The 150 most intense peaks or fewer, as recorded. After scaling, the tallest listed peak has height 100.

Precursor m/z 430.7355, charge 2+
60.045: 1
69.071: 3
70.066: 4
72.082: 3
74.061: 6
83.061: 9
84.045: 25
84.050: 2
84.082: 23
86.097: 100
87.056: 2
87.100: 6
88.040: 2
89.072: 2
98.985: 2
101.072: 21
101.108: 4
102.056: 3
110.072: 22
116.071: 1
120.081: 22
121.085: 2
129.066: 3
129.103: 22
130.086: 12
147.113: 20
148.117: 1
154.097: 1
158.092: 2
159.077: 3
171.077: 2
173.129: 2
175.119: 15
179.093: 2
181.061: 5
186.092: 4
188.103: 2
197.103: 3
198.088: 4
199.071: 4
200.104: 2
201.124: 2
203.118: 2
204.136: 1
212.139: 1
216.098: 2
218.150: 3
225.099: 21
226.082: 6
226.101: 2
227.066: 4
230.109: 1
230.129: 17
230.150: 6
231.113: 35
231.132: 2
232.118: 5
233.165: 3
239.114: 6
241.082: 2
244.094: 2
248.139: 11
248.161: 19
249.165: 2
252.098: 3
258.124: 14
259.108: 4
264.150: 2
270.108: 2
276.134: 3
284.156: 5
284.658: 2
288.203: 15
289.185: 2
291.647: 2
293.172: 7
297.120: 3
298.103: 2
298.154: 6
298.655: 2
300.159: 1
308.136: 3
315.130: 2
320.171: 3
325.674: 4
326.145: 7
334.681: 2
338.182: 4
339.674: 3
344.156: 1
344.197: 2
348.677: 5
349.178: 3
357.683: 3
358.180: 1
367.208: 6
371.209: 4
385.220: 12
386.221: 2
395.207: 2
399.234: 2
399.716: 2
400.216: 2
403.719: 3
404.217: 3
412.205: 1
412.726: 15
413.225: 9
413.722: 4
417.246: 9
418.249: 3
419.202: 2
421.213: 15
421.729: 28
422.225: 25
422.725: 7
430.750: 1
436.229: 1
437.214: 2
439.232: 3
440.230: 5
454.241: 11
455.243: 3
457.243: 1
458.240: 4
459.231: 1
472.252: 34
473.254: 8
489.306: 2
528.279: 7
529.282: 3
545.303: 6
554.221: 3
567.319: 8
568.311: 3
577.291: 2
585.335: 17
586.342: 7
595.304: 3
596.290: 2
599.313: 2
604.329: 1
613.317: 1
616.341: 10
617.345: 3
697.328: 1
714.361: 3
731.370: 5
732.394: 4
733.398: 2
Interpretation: QFISHTK 0.99
Modified residues: none
Monoisotopic mass: 859.4552 Da
Precursor error: +1.4 ppm
Explained intensity: 59%
Cleavages seen: 5 of 6
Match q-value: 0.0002
Order not shown by the fragments: Q1-F2
Ion assignments: 86.097 is imm L/I, 472.252 is y(4), 421.729 is prec-H2O^2, 84.045 is imm Q-NH3, 84.082 is imm K-NH3, 110.072 is imm H, 129.103 is y(1)-H2O, 120.081 is imm F, 225.099 is internal SH, 101.072 is a(1), 147.113 is y(1), 248.161 is y(2), 585.335 is y(5), 258.124 is b(2)-H2O, 130.086 is y(1)-NH3, 385.220 is y(3), 248.139 is a(2), 454.241 is y(4)-H2O, 473.254 is y(4)+i, 293.172 is y(5)^2, 326.145 is internal SHT, 586.342 is y(5)+i, 239.114 is internal HT, 230.150 is y(2)-H2O, 367.208 is y(3)-H2O, 74.061 is imm T, 298.154 is b(5)-H2O^2, 87.100 is imm L/I+i, 348.677 is b(6)-H2O^2, 338.182 is internal ISH, 259.108 is b(2)-NH3, 101.108 is imm K, 458.240 is b(4)-H2O, 371.209 is b(3)-H2O, 595.304 is b(5)-H2O, 714.361 is b(6), 568.311 is y(5)-NH3, 276.134 is b(2), 308.136 is internal SHT-H2O, 455.243 is y(4)-H2O+i, 197.103 is internal SH-CO, 349.178 is b(6)-H2O^2+i, 439.232 is internal ISHT, 320.171 is internal ISH-H2O, 357.683 is b(6)^2, 201.124 is internal IS, 173.129 is internal IS-CO, 249.165 is y(2)+i, 226.101 is internal SH+i, 298.655 is b(5)-H2O^2+i, 386.221 is y(3)+i, 121.085 is imm F+i, 596.290 is b(5)-NH3, 148.117 is y(1)+i, 697.328 is b(6)-NH3, 60.045 is imm S
Likely co-fragmented peptide: QDAQEIR/2 at m/z 430.22, with 175.119 is y(1), 244.094 is b(2), 288.203 is y(2), 315.130 is b(3), 417.246 is y(3), 545.303 is y(4), 616.341 is y(5), 731.370 is y(6)

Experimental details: Peptides were produced with trypsin as the protease. Fragmentation: HCD.